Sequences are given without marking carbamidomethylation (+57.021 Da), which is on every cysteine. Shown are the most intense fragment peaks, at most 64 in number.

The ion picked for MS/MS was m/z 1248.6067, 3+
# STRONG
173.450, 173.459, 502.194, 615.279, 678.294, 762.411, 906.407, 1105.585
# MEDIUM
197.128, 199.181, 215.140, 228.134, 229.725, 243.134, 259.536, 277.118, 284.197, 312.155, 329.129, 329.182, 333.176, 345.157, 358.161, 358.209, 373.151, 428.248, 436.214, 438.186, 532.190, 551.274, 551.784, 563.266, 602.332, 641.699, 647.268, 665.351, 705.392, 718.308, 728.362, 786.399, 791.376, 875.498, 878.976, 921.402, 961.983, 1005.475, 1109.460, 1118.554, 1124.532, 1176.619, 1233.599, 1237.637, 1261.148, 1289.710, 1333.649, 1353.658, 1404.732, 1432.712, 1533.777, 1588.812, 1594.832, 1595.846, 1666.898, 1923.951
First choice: ETTDFAAGQVGIM(+15.99)LADELNYGVVTNLVDIDTEGEK [strong, 90%]
Modified residues: oxidation on M13
Bonds covered: 11 of 34
Protein: Electron transfer flavoprotein beta-subunit (FN1534, Q8RIN7)
Residues: 126-160
Taxon: Fusobacterium nucleatum
What each peak is: 329.182 (int(TNL)), 333.176 (y3+), 358.161 (int(DEL)), 428.248 (int(VTNL)), 551.274 (y10-NH3++), 563.266 (y5+), 647.268 (b6-H2O+), 678.294 (y6+), 718.308 (b7-H2O+), 786.399 (y15-NH3++), 791.376 (y7+), 906.407 (y8+), 921.402 (b9+), 1005.475 (y9+), 1118.554 (y10+), 1333.649 (y12+), 1353.658 (y25-H2O++), 1432.712 (y13+), 1588.812 (y15+)

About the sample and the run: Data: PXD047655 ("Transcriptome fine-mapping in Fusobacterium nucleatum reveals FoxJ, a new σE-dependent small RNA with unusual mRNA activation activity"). Taxon: Fusobacterium nucleatum subsp. nucleatum ATCC 23726. Experimental condition: strain: ATCC 23726; material: cells; genome: NZ_CP028109.1. Cleavage enzyme: trypsin. Fragmentation was carried out by HCD, with Orbitrap Fusion as the instrument.